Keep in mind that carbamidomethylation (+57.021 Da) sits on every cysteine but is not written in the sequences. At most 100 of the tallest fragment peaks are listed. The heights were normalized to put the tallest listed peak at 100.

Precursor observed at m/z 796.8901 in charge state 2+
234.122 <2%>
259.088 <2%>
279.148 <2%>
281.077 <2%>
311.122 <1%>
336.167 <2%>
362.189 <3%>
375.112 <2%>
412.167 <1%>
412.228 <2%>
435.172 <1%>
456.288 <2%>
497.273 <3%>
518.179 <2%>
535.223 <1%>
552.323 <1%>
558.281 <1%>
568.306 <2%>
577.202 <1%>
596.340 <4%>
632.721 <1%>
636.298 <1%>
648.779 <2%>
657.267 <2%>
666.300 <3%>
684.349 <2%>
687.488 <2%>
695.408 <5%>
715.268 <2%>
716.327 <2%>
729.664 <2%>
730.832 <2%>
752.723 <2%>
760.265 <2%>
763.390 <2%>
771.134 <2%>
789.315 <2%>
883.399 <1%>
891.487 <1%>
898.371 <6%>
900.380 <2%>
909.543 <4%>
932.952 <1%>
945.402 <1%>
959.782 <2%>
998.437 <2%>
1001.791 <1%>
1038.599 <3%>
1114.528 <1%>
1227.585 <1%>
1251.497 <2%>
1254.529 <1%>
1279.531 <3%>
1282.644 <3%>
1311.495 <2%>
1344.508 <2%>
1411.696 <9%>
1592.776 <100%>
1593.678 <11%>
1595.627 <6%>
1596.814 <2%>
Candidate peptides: {"GKPDVVVK[hydroxyisobutyryl]EDEEY": 0.90}
Modifications: hydroxyisobutyrylation on K8 | Formula: C70H109N15O27 | Calculated mass: 1591.7617 Da | Error: +2.5 ppm | Bonds covered: 7 of 12 | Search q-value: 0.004 | Organism: Mus musculus | Neutral mass: 1591.766 Da | Specificity: one end was not made by the enzyme | Order taken from the database: G1-V5, D10-E11
Assigned peaks: {"parent": 1592.776, "b12": 1411.696, "y6": 898.371, "b7": 695.408, "b6": 596.340, "b8": 909.543, "b11": 1282.644, "b5": 497.273, "b9": 1038.599, "b10-H2O(2+)": 568.306, "y2": 311.122}

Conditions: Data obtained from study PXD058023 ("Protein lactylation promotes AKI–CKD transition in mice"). Sample origin: Mus musculus. The sample: material: kidney. Digestion protease: trypsin. Spectra from timsTOF Pro. Peaks come from MaxQuant's processed lists, in which most multiply charged fragments are given as 1+.